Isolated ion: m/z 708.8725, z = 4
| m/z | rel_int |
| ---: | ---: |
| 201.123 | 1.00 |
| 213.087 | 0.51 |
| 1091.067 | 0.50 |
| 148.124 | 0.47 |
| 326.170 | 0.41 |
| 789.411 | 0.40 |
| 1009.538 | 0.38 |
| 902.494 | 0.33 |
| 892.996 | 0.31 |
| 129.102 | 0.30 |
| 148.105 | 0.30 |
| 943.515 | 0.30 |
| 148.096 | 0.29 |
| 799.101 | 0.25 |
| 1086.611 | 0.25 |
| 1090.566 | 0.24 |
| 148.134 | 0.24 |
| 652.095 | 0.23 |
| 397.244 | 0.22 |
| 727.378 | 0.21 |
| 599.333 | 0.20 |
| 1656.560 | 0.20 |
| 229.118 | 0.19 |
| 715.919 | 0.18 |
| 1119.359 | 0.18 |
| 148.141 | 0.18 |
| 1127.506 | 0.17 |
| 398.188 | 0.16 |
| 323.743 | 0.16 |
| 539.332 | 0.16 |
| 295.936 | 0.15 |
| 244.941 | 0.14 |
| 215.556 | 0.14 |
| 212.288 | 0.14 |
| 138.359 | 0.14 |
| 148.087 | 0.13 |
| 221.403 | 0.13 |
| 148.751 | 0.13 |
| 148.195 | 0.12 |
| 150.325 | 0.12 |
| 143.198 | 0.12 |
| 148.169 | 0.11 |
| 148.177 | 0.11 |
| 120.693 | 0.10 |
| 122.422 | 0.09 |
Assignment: DLPDLVYMTEAEKIQAIIEDIKER (prob. 90%)
Modified residues: none; Chemical formula: C125H206N30O42S; Monoisotopic mass: 2831.4627 Da; Protein match: Protein translocase subunit SecA (secA, Q8X996); Location: 422-445; Organism: Escherichia coli; Order not fixed by the main ion series: D1-L2, D4-V6, Y7-M8, E10-Q15, A16-I17, E19-R24
Interpreted peaks: 201.123 a2, 229.118 b2, 326.170 b3, 599.333 y10-NH3++, 727.378 y18+++, 789.411 y6, 892.996 y15++, 902.494 y7, 943.515 y16++, 1086.611 y9, 1090.566 y18++, 1091.067 y18++ M+1

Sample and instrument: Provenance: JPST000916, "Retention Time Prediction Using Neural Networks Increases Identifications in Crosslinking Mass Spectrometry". Organism(s): Escherichia coli. Peptides were generated by digestion with trypsin. Instrument for these spectra: Q Exactive.